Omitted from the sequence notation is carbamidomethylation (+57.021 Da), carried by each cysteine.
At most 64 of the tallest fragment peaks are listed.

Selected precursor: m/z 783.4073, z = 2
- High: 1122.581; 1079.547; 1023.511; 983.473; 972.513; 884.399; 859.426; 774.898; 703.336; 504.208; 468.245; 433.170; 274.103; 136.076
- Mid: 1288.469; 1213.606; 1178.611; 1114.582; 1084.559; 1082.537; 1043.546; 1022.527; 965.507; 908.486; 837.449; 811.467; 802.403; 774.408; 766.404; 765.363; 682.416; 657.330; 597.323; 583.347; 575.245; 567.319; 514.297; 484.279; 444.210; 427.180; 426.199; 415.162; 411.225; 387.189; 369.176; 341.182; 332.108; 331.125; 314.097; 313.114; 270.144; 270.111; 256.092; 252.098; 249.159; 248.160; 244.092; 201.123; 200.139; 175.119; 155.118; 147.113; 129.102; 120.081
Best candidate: [Delta:H(2)C(2)]-KDTLVVGDDTFTTK [very low]
Measured neutral mass: 1564.800 Da
Interpreted peaks:
120.081,immonium F
129.102,y1-H2O
147.113,y1
155.118,b1
248.160,y2
270.144,b2
314.097,internal DDT-H2O
332.108,internal DDT
484.279,b4
583.347,b5
597.323,y5
682.416,b6
774.408,precursor-H2O++
774.898,precursor-NH3++
884.399,y8
983.473,y9
1082.537,y10

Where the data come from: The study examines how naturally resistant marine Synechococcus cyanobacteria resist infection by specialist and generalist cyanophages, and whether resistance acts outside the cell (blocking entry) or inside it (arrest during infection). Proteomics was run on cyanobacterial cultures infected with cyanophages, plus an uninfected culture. Conditions of this sample: organism: Synechococcus; treatment: cyanophage infection. Peptides were generated by digestion with trypsin. The mass spectrometer used was Q Exactive, with HCD as the fragmentation method.